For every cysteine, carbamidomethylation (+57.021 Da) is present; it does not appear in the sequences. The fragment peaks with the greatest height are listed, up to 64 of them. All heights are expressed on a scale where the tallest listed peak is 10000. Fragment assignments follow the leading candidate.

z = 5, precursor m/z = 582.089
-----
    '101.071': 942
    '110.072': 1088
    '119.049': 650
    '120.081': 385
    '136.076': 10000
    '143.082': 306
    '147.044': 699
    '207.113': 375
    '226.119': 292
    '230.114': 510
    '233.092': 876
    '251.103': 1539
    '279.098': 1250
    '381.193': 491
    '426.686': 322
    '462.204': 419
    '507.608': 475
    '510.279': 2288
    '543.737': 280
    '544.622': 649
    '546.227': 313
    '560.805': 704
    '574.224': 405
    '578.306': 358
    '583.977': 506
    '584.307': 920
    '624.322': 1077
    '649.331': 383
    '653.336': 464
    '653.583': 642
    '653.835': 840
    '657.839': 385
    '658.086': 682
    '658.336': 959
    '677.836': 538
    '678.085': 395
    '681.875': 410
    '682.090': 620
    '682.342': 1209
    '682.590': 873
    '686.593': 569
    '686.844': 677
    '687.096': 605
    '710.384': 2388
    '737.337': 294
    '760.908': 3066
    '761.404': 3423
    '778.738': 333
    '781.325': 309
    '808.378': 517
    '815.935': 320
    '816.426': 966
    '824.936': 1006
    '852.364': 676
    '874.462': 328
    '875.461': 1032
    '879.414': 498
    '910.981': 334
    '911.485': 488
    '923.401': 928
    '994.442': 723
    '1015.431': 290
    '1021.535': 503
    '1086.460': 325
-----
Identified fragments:
m/z 624.322: y5+
m/z 681.875: y11++
m/z 710.384: y12++
m/z 760.908: y13++
m/z 507.608: y13+++
m/z 824.936: y14++
m/z 875.461: y15++
m/z 583.977: y15+++
m/z 910.981: y16++
m/z 279.098: b2+
m/z 574.224: b5+
m/z 1015.431: b9+
m/z 1086.460: b10+
m/z 543.737: b10++
m/z 815.935: y14-H2O++
m/z 816.426: y14-NH3++
m/z 251.103: a2+
m/z 546.227: a5+
m/z 143.082: int(AA)
m/z 230.114: int(TQ)
m/z 101.071: Imm-Q
m/z 110.072: Imm-H
m/z 120.081: Imm-F
m/z 136.076: Imm-Y
m/z 584.307: y15+++ 13C
m/z 761.404: y13++ 13C
m/z 911.485: y16++ 13C
Interpretation: YDGTHPCLAAATQTGKVFIHNPHTRN
ID confidence: 0.90
PTMs: only the fixed ones
Theoretical neutral mass: 2905.4042 Da
Bond coverage: 10 of 25
Source protein: BBSome complex member BBS2 (BBS2, Q9BXC9)
Observed mass: 2905.409 Da

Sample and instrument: The biological material was derived from Homo sapiens. Sample conditions: strain: Jurkat; extract: K-GG peptide immunoprecipitation; method: SILAC triple labelling (light/medium/heavy), basic reversed-phase fractionation; fraction: basic reversed-phase fraction 5. The method of fragmentation was HCD.